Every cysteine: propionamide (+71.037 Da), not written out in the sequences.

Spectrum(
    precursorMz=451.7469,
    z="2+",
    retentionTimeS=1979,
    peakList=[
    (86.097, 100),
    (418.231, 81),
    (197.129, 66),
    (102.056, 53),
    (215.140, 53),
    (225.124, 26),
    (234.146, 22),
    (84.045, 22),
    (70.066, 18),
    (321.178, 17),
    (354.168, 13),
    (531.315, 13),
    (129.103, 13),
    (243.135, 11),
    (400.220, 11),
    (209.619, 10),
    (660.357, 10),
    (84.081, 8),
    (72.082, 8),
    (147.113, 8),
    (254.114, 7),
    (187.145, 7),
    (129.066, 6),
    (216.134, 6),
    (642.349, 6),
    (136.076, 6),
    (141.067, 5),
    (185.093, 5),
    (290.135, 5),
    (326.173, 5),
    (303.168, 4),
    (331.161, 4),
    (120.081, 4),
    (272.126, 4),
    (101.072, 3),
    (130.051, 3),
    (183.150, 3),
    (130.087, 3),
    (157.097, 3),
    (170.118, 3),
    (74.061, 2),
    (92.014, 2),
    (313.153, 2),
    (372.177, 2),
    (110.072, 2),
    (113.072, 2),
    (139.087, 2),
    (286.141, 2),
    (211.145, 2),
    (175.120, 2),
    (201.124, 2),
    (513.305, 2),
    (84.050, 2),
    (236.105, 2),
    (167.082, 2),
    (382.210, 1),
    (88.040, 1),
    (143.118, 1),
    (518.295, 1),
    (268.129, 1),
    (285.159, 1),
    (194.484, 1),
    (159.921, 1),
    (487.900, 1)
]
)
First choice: ELELPSSK
Certainty: almost certain
Mods: none
Formula: C39H67N9O15
Theoretical neutral mass: 901.4757 Da
Share of listed intensity explained: 77%
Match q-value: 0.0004
Annotated peaks: y1 147.113 | y2 234.146 | y3 321.178 | y4 418.231 | y4++ 209.619 | y5 531.315 | y6 660.357 | b2 243.135 | b3 372.177 | y1-H2O 129.103 | y1-NH3 130.087 | y2-H2O 216.134 | y3-H2O 303.168 | y4-H2O 400.220 | y5-H2O 513.305 | y6-H2O 642.349 | b2-H2O 225.124 | b3-H2O 354.168 | a1 102.056 | a2 215.140 | int PS-CO 157.097 | int PS-H2O 167.082 | int LP-CO 183.150 | int PS 185.093 | int LP 211.145 | int PSS-H2O 254.114 | int PSS 272.126 | immonium P 70.066 | immonium E-H2O 84.045 | immonium K-NH3 84.081 | immonium L/I 86.097

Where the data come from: organism=Homo sapiens. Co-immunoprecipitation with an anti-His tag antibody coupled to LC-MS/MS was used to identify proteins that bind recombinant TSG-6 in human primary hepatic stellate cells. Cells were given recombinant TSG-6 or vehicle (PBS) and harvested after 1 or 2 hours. Proteolysis: trypsin. The mass spectrometer used was Orbitrap Fusion, with HCD as the fragmentation method.